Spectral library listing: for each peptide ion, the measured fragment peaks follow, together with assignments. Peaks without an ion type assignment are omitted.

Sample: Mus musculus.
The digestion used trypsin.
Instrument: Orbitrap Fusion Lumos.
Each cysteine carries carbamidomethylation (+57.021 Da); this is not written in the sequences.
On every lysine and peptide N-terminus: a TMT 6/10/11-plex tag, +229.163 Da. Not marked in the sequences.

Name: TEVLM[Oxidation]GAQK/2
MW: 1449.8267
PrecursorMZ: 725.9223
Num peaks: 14
230.17 100 whole tag
331.22 12 b1
376.28 31 y1
432.26 13 a2
460.26 28 b2
504.33 9 y2
531.34 15 a3
559.33 15 b3
632.39 15 y4
672.41 13 b4
693.92 50 precursor-CH4SO++
715.43 12 y5-CH4SO
828.51 7 y6-CH4SO
927.59 13 y7-CH4SO
Chance of being right: 0.99

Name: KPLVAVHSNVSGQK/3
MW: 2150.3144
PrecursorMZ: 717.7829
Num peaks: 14
225.10 14 internal HS
230.17 74 whole tag
376.28 41 y1
399.29 25 b3++
448.82 46 b4++
484.34 100 b5++
533.87 32 b6++
561.35 23 y3
587.43 42 b1
648.39 66 y4
861.50 22 y6
948.53 38 y7
967.67 54 b5
1066.74 23 b6
Chance of being right: 0.99

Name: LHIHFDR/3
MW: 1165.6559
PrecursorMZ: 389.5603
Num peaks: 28
120.08 21 imm. F
157.11 2 y1-H2O
158.09 15 y1-NH3
175.12 74 y1
223.16 11 internal HI-CO
230.17 100 whole tag
235.11 6 internal FD-CO
240.66 2 b2++
251.15 7 internal HI
257.14 17 internal HF-CO
263.10 3 internal FD
273.12 14 y2-NH3
285.14 19 internal HF
287.64 20 y4++
288.20 1 b3-H2O++
290.15 13 y2
315.26 57 a1
343.25 95 b1
400.16 3 internal HFD
420.19 8 y3-NH3
437.21 47 y3
452.32 26 a2
480.31 47 b2
557.25 5 y4-NH3
565.40 4 a3
574.27 16 y4
593.40 4 b3
687.36 4 y5
Chance of being right: 0.99